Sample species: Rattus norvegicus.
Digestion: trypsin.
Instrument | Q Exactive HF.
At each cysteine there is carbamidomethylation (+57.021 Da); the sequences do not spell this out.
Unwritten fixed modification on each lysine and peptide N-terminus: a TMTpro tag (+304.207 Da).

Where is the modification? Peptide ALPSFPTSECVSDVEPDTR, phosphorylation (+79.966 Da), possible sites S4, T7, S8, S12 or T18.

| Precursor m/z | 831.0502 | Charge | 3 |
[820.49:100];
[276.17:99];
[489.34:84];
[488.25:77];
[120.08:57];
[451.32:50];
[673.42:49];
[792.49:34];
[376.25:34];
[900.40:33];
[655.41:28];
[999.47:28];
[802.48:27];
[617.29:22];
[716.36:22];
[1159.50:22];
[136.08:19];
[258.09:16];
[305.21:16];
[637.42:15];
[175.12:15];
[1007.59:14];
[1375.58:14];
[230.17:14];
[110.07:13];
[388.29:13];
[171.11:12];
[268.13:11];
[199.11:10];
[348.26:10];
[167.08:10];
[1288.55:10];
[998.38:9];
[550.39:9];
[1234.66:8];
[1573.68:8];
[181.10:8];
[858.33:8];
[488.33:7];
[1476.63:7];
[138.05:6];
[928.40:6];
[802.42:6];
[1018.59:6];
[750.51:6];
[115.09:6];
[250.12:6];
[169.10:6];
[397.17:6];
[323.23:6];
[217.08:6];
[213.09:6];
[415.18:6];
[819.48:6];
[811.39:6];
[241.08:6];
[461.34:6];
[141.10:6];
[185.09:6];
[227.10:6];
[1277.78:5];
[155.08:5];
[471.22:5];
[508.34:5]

Take y8 at 998.38 and b9 at 1234.66: this evidence fits S12 and not S8. It is S12, and not T7, that fits y8 at 998.38, b7 at 1018.59 and b9 at 1234.66. S12 fits y2 at 276.17, y4 at 488.25 and y5 at 617.29; the alternative, T18, fails to. The modification is placed on S12, which gives ALPSFPTSECVS(+79.97)DVEPDTR.

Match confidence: 99%
Fragment matches: 820.49 (b5) | 276.17 (y2) | 489.34 (b2) | 488.25 (y4) | 120.08 (imm(F)) | 673.42 (b4) | 792.49 (a5) | 376.25 (b1) | 900.40 (y8-H3PO4) | 655.41 (b4-H2O) | 999.47 (y9-H3PO4) | 802.48 (b5-H2O) | 617.29 (y5) | 716.36 (y6) | 1159.50 (y10-H3PO4) | 305.21 (whole tag) | 175.12 (y1) | 1375.58 (y12-H3PO4) | 171.11 (int PT-CO) | 199.11 (int PT) | 348.26 (a1) | 167.08 (int PS-H2O) | 1288.55 (y11-H3PO4) | 998.38 (y8) | 1234.66 (b9) | 1573.68 (y14-H3PO4) | 181.10 (int PT-H2O) | 1476.63 (y13-H3PO4) | 1018.59 (b7) | 217.08 (int SE) | 213.09 (int PD) | 415.18 (int PTSE) | 461.34 (a2) | 185.09 (int PS) | 227.10 (int EP) | 471.22 (y4-NH3)